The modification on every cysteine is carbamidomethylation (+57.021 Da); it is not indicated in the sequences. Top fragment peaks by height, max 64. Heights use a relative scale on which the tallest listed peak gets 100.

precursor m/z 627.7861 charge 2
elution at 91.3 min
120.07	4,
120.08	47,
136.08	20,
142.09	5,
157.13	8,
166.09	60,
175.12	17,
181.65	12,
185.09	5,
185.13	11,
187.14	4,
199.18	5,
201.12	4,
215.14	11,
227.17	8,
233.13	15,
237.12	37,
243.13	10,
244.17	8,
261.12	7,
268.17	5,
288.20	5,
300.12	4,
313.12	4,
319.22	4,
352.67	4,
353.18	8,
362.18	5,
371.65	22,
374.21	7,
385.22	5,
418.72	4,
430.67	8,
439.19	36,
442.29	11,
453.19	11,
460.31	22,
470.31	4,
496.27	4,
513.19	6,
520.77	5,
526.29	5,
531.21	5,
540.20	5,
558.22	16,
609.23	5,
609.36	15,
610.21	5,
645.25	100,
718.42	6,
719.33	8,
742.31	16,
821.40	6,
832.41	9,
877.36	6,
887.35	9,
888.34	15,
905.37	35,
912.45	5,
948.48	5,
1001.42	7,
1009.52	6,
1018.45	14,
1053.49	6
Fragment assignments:
y1: 166.09
y2: 237.12
b2: 185.09
b3: 300.12
b6: 531.21
b7: 645.25
b8: 742.31
b9: 905.37
b10: 1018.45
b6-H2O: 513.19
b9-H2O: 887.35
b9-NH3: 888.34
b10-NH3: 1001.42
int. LA-CO: 157.13
int. LA: 185.13
int. PY-CO: 233.13
int. PY: 261.12
int. PYL: 374.21
int. PDSSGN: 558.22
imm(F): 120.08
imm(Y): 136.08
First choice: SPDSSGNPYLAF
Est. probability: 98%
Modifications: none
Calculated mass: 1253.5564 Da
Precursor error: +1.0 ppm
Intensity explained: 56%
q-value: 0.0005
Protein: Glutamine synthetase (glnA1, P9WN39)
Measured neutral mass: 1253.558 Da
Peptide ends: one end was not made by the enzyme
Residues whose order the peaks leave open: S1-P2, S4-G6

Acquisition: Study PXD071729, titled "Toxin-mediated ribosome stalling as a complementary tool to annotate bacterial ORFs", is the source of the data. Derived from Mycobacterium tuberculosis H37Rv. Cleavage enzyme: trypsin. Acquisition was done on Orbitrap Eclipse.